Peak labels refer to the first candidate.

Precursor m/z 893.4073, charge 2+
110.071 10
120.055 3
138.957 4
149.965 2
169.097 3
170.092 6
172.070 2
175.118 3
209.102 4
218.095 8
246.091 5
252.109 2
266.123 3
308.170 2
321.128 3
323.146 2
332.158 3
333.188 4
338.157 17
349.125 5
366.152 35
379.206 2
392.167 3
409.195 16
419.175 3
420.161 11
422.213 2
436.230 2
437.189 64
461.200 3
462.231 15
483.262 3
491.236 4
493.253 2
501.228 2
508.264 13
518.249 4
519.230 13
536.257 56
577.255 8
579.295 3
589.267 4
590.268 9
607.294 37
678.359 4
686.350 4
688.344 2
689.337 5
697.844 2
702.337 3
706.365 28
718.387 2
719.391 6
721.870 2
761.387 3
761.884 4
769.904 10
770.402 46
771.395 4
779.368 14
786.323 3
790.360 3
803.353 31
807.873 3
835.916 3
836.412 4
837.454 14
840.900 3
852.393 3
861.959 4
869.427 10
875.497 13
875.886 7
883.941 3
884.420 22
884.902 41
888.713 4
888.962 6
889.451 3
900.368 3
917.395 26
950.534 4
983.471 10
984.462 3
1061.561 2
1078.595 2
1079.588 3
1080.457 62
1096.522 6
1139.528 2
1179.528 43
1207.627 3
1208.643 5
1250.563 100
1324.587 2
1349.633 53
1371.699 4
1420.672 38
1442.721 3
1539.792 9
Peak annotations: 175.118 y1 +R, 333.188 y3 +TG, 462.231 y4 +E, 577.255 y5 +D, 803.353 y7 +PE, 917.395 y8 +N, 1080.457 y9 +Y, 1179.528 y10 +V, 590.268 y10^2+, 1250.563 y11 +A, 1349.633 y12 +V, 1420.672 y13 +A, 779.368 y14^2+ +H, 807.873 y15^2+ +G, 172.070 b2 +NG, 366.152 b4 +GH, 437.189 b5 +A, 536.257 b6 +V, 607.294 b7 +A, 706.365 b8 +V, 869.427 b9 +Y, 983.471 b10 +N, 1324.587 b13 +PED, 786.323 y7-NH3, 900.368 y8-NH3, 349.125 b4-NH3, 419.175 b5-H2O, 420.161 b5-NH3, 518.249 b6-H2O, 519.230 b6-NH3, 689.337 b8-NH3, 852.393 b9-NH3, 338.157 a4, 409.195 a5, 508.264 a6, 579.295 a7, 884.902 precursor-NH3^2+, 209.102 int(HA), 252.109 int(GGH), 266.123 int(GHA), 308.170 int(HAV), 323.146 int(GGHA), 379.206 int(HAVA), 110.071 Imm-H
Interpretation: NGGHAVAVYNPEDETGR (90%)
Modifications: none
Theoretical neutral mass: 1784.8078 Da
Precursor mass error: -4.3 ppm
Bond coverage: 13 of 16
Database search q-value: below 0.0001
Protein: Haloacid dehalogenase-like hydrolase (Amuc_0680, B2UPY2)
Organism: Akkermansia muciniphila
Neutral mass: 1784.800 Da

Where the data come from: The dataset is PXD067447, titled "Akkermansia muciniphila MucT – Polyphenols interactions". Source organism: Akkermansia muciniphila ATCC BAA-835. The sample: strain: MucT (ATCC BAA-835); material: cells; medium: basal medium; treatment: vehicle control; time: 21 h. Peptides were generated by digestion with trypsin. MS/MS on Orbitrap Exploris 480, fragmentation by HCD.